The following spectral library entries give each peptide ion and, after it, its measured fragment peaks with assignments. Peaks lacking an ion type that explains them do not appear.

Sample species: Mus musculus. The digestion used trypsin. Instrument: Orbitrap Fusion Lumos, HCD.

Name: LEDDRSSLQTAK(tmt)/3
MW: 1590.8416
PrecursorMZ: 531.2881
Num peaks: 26
173.128 3 internal SL-CO
201.124 3 internal SL
215.139 39 a2
230.170 33 cleaved tag
243.134 18 b2
329.708 9 y4-H2O++
331.170 4 internal RSS
376.276 100 y1
387.162 5 internal DDR
447.313 80 y2
548.361 89 y3
560.338 5 y8++
617.851 8 y9++
629.288 4 b5
658.410 5 y4-H2O
659.393 14 y4-NH3
675.365 10 y10++
676.418 8 y4
739.887 4 y11++
775.359 17 a7
785.342 10 b7-H2O
803.357 33 b7
888.441 30 a8
916.437 19 b8
1016.506 5 a9
1044.492 3 b9
Assignment confidence: 0.99

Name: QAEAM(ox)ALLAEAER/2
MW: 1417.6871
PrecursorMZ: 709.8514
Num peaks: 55
158.092 5 y1-NH3
172.108 17 a2
173.092 4 internal AE-CO
175.119 33 y1
182.092 26 b2-H2O
183.076 18 b2-NH3
185.128 4 internal AL
191.085 3 internal AM(ox)-CO
200.103 13 b2
201.087 20 internal AE
219.080 8 internal AM(ox)
272.124 6 internal AEA
287.135 5 y2-NH3
290.117 7 internal AM(ox)A
298.213 4 internal ALL
304.162 5 y2
311.135 17 b3-H2O
312.119 37 b3-NH3
314.171 4 internal LAE
329.146 14 b3
330.112 11 internal EAM(ox)-H2O
332.164 3 internal M(ox)AL
348.123 4 internal EAM(ox)
358.172 7 y3-NH3
375.199 27 y3
382.172 12 b4-H2O
383.156 37 b4-NH3
385.208 4 internal LAEA
400.183 3 b4
401.167 2 internal AEAE
419.160 3 internal AEAM(ox)
487.216 2 y4-NH3
504.242 14 y4
529.207 5 b5-H2O
530.192 26 b5-NH3
558.252 4 y5-NH3
575.279 55 y5
600.244 3 b6-H2O
601.229 7 b6-NH3
671.336 4 y6-NH3
688.362 83 y6
700.846 5 prec-H2O++
713.328 2 b7-H2O
784.419 2 y7-NH3
801.446 66 y7
854.472 2 y8-H2O
855.458 2 y8-NH3
872.483 100 y8
955.520 63 y9-CH4SO
1019.518 8 y9
1026.557 66 y10-CH4SO
1090.553 7 y10
1155.599 65 y11-CH4SO
1219.598 5 y11
1226.636 14 y12-CH4SO
Assignment confidence: 0.99

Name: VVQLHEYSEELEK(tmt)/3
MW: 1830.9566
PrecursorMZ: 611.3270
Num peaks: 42
136.076 6 imm. Y
171.149 29 a2
199.144 8 b2
217.082 4 internal SE
228.134 4 internal VQ
230.170 27 cleaved tag
231.097 3 internal EE-CO
239.113 3 internal HE-CO
241.082 4 internal EE-H2O
244.157 7 y2-H2O++
249.098 3 internal HE-H2O
251.150 6 internal LH
259.093 5 internal EE
267.109 12 internal HE
327.203 13 b3
362.182 4 internal LHE-H2O
376.276 75 y1
379.209 5 internal QLH
380.193 5 internal LHE
412.161 4 internal HEY-H2O
430.172 4 internal HEY
440.287 3 b4
487.308 16 y2-H2O
505.318 100 y2
508.251 5 internal QLHE
549.351 7 a5
577.346 9 b5
618.402 36 y3
706.388 20 b6
729.435 5 y4-H2O
747.445 8 y4
869.452 10 b7
870.454 10 b7 isotope
876.487 3 y5
938.473 6 b8-H2O
956.485 6 b8
963.516 4 y6
1067.510 5 b9-H2O
1085.524 5 b9
1126.580 3 y7
1214.566 7 b10
1215.573 9 b10 isotope
Assignment confidence: 0.99